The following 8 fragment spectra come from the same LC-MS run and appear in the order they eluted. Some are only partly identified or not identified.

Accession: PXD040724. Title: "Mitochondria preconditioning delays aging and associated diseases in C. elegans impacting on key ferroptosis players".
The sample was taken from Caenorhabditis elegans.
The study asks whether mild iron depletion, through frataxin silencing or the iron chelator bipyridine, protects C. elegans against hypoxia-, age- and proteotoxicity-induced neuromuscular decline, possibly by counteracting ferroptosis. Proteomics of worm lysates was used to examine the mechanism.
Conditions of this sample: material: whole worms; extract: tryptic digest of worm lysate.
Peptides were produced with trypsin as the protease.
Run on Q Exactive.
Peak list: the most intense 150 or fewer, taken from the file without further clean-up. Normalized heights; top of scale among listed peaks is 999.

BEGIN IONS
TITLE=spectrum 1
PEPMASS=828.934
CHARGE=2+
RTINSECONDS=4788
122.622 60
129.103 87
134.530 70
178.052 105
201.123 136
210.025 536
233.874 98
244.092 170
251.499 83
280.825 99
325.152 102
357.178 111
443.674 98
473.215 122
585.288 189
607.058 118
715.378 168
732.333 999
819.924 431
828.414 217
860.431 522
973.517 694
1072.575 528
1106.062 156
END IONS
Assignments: y6 (732.333) | y7 (860.431) | y8 (973.517) | y9 (1072.575) | b5 (585.288) | b3-H2O (325.152) | a2 (201.123) | precursor-H2O^2 (819.924) | internal NE (244.092) | internal NEL (357.178)
Rank 1: EVNELVLKPAEEMR
Estimated probability: 90%

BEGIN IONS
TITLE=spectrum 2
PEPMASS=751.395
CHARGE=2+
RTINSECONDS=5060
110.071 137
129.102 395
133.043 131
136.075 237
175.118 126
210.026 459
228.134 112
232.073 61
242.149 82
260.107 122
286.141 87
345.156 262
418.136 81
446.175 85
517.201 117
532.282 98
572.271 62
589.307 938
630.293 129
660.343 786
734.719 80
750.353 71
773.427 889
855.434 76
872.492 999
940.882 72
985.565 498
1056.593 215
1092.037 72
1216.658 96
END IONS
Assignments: y1 (175.118) | y5 (532.282) | y6 (589.307) | y7 (660.343) | y8 (773.427) | y9 (872.492) | y10 (985.565) | y12 (1216.658) | b3 (286.141) | b4 (446.175) | b5 (517.201) | b6 (630.293) | y6-NH3 (572.271) | internal C(cam)A (232.073) | internal LAG (242.149) | internal VC(cam) (260.107) | immonium C(cam) (133.043)
Rank 1: GEVC(cam)AIVLAGGQATR
Estimated probability: 99%

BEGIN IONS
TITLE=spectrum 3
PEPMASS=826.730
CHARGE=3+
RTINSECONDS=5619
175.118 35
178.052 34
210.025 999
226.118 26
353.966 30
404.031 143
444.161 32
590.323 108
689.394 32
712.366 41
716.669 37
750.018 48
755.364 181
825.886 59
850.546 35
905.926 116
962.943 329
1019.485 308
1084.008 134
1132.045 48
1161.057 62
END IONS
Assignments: y1 (175.118) | y6 (590.323) | y7 (689.394) | y17^2 (962.943) | y18^2 (1019.485) | y20^2 (1132.045) | internal AGP (226.118)
Rank 1: SAGPQIDEQMRDEGFQVTAGVSR
Estimated probability: 90%

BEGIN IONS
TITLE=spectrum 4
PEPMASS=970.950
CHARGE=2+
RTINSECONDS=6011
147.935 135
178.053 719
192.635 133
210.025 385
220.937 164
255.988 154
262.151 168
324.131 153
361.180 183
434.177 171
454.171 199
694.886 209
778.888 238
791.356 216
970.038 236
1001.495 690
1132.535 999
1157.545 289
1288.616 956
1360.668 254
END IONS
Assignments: y3 (361.180) | y9 (1001.495) | y10 (1132.535) | y12 (1288.616)
Rank 1: YGMTEAGVMTTNPLNGER
Estimated probability: 60%

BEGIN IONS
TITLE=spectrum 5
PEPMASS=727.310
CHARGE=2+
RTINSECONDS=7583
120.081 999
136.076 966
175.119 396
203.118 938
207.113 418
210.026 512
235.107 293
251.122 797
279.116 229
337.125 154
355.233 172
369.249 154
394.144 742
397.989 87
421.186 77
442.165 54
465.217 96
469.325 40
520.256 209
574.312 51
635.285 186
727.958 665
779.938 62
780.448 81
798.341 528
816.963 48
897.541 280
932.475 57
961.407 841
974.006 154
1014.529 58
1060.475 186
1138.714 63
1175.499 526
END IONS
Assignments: y1 (175.119) | y3 (421.186) | y4 (520.256) | y5 (635.285) | y6 (798.341) | y7 (961.407) | y8 (1060.475) | y9 (1175.499) | b2 (279.116) | b3 (394.144) | a2 (251.122) | immonium F (120.081) | immonium Y (136.076)
Rank 1: FMDVYYDVMDR
Estimated probability: 99%

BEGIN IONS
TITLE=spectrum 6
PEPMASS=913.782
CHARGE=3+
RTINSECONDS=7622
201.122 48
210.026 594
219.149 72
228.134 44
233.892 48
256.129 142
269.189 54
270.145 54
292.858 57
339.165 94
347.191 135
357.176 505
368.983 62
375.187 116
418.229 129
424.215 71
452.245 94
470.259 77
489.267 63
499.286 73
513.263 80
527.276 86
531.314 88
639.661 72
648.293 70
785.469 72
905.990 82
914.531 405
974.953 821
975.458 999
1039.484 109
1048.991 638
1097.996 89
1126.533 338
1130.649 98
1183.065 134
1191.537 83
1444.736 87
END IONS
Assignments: y3 (347.191) | y4 (418.229) | y5 (531.314) | y17^2 (974.953) | y20^2 (1126.533) | y21^2 (1183.065) | b4 (375.187) | y18-H2O^2 (1039.484) | b3-H2O (256.129) | b4-H2O (357.176) | b5-H2O (470.259) | b6-H2O (527.276) | internal VT (201.122) | y17^2 isotope (975.458)
Rank 1: SSVTIGVFPSDQDTSFQHFQIAAEK
Estimated probability: 90%

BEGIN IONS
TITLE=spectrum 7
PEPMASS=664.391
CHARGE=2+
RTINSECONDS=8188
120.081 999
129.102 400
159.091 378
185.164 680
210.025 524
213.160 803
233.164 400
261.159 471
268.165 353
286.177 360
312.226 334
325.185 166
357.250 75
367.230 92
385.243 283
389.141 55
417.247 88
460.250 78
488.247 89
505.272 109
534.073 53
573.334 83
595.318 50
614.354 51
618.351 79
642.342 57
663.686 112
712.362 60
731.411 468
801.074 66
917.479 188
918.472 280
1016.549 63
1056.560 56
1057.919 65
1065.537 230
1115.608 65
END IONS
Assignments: y6 (731.411) | y7 (917.479) | y8 (1016.549) | y9 (1115.608) | b2 (213.160) | b3 (312.226) | y1-H2O (129.102) | a2 (185.164) | internal PNL (325.185) | internal PNLY (488.247) | immonium W (159.091)
Rank 1: LVVVWPNLYPK
Estimated probability: 90%

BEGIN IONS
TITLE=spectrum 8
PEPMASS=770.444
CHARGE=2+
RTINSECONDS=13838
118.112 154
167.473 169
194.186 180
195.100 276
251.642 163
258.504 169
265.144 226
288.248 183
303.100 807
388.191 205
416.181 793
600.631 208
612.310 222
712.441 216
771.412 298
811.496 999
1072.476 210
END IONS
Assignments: y6 (712.441) | y7 (811.496) | b2 (303.100) | b3 (416.181) | b5-H2O (612.310) | a3 (388.191)
Rank 1: (ac)-MEILTVVVPDLIR
Estimated probability: 90%